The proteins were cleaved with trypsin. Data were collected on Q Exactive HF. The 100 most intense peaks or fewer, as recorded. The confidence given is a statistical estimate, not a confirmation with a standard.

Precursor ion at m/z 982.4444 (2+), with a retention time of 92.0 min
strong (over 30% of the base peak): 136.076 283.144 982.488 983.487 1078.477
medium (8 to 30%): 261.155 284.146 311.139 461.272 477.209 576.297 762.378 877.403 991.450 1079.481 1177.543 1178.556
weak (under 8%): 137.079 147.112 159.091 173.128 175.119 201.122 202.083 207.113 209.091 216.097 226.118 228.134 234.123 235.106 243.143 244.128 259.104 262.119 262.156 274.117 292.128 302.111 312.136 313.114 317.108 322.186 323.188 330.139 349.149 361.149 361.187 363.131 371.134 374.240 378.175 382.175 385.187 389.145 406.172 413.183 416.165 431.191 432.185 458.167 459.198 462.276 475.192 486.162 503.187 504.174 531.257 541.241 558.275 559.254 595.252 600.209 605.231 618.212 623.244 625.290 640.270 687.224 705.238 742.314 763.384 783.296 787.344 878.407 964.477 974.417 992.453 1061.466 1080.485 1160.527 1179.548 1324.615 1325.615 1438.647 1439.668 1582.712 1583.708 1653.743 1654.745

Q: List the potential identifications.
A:
1. FYAGSNFVSNDWDSINK (prob. 0.99)

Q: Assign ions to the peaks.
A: 283.144 = a2, 136.076 = Imm-Y, 1078.477 = y9, 261.155 = y2, 311.139 = b2, 461.272 = y4, 1079.481 = y9 13C, 1177.543 = y10, 762.378 = y6, 576.297 = y5, 1178.556 = y10 13C, 284.146 = a2 13C, 991.450 = y8, 877.403 = y7, 147.112 = y1, 244.128 = y2-NH3, 202.083 = SN internal, 382.175 = b3, 406.172 = GSNF internal, 235.106 = YA internal, 763.384 = y6 13C, 1324.615 = y11, 159.091 = Imm-W, 317.108 = SND internal, 1325.615 = y11 13C, 374.240 = y3, 234.123 = NF-CO internal, 462.276 = y4 13C, 1582.712 = y14, 349.149 = SNF internal, 207.113 = YA-CO internal, 259.104 = GSN internal, 1080.485 = y9 13C2, 216.097 = AGS internal, 262.119 = NF internal, 1583.708 = y14 13C, 992.453 = y8 13C, 623.244 = b6-NH3, 1653.743 = y15, 1438.647 = y12, 1654.745 = y15 13C, 787.344 = b7, 292.128 = YAG internal, 302.111 = DW internal, 389.145 = WDS internal, 640.270 = b6, 878.407 = y7 13C, 330.139 = AGSN internal, 503.187 = SNDW internal, 173.128 = SI-CO internal, 974.417 = y8-NH3, 201.122 = SI internal, 361.187 = NFV internal, 274.117 = DW-CO internal, 243.143 = y2-H2O, 262.156 = y2 13C, 504.174 = DWDS internal, 371.134 = WDS-H2O internal, 137.079 = Imm-Y 13C, 228.134 = IN internal, 1160.527 = y10-NH3

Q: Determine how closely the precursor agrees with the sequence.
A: That is an error of -0.3 ppm, since the calculated m/z is 982.4447.

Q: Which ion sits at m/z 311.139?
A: The signal at m/z 311.139 corresponds to b2, namely the first 2 residues (FY), charge 1+.

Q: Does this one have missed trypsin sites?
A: Missed cleavages: none.

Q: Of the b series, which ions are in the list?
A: b2, b3, b6 and b7.